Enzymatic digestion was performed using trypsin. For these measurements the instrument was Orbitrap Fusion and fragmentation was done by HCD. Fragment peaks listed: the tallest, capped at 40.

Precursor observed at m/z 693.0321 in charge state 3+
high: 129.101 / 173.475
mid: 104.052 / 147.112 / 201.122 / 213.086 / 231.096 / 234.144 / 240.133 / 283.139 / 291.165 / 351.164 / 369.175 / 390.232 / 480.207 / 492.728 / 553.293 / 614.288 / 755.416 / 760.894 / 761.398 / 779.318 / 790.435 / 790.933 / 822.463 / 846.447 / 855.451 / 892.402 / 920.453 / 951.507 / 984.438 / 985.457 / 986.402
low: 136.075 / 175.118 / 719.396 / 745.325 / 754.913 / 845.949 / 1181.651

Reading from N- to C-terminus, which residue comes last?
Lysine, i.e. K.

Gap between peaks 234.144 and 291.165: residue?
The step is 57.021; glycine (G) has residue mass 57.021 and matches it.

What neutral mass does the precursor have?
Subtract 1.00728 from the m/z and multiply the result by 3: 2076.074 Da.

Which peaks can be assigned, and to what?
147.112 y1 +K, 234.144 y2 +S, 291.165 y3 +G, 390.232 y4 +V, 553.293 y5 +Y, 822.463 y8 +GVL, 951.507 y9 +E, 719.396 y13++, 754.913 y14++ +A, 790.435 y15++ +A, 369.175 b4, 129.101 y1-H2O, 845.949 y16-H2O++, 846.447 y16-NH3++, 351.164 b4-H2O, 480.207 b5-H2O, 240.133 a3, 136.075 imm(Y), 755.416 y14++ 13C, 790.933 y15++ 13C

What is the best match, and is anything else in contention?
(pyro)-QGVTEAAEKTKEGVLYVGSK
Probability correct: 0.99